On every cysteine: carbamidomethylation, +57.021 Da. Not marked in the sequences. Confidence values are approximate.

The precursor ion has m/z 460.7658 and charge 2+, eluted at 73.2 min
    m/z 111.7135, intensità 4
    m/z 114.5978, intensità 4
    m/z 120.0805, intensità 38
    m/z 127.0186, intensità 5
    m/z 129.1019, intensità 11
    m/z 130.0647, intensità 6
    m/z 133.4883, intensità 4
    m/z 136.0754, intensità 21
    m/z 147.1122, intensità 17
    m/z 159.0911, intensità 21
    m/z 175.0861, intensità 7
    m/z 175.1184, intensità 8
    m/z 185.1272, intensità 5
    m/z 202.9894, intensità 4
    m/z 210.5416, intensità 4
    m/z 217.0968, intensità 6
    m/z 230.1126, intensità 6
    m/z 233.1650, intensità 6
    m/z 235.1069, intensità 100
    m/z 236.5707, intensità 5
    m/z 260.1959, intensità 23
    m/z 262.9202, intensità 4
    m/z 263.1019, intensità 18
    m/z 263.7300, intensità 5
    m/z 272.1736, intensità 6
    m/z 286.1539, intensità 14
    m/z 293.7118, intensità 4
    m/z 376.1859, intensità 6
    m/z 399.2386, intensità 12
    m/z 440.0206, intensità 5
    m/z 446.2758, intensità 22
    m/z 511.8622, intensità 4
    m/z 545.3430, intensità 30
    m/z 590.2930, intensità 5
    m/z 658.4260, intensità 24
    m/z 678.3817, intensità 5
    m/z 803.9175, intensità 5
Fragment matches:
ion	m/z
y1	147.1122
y2	260.1959
y3	446.2758
y4	545.3430
y5	658.4260
b2	263.1019
b3	376.1859
y1-H2O	129.1019
a2	235.1069
internal-VW	286.1539
internal-IVW	399.2386
immonium F	120.0805
immonium W	159.0911
Leading candidate: DFIVWLK
Posterior probability: 0.99
PTMs: none; Formula: C47H69N9O10; Precursor mass error: +0.3 ppm; Intensity explained: 71%; Residues the ladder does not order: D1-F2

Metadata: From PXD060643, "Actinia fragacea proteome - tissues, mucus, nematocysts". This one is from Actinia fragacea. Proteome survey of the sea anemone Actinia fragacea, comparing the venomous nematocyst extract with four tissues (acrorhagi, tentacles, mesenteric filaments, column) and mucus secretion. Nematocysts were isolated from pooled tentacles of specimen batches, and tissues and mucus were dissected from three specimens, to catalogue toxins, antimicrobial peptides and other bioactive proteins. Sample details: material: nematocysts; extract: SDT buffer protein extract, trypsin digest. Digestion protease: trypsin. Acquisition instrument: Q Exactive HF.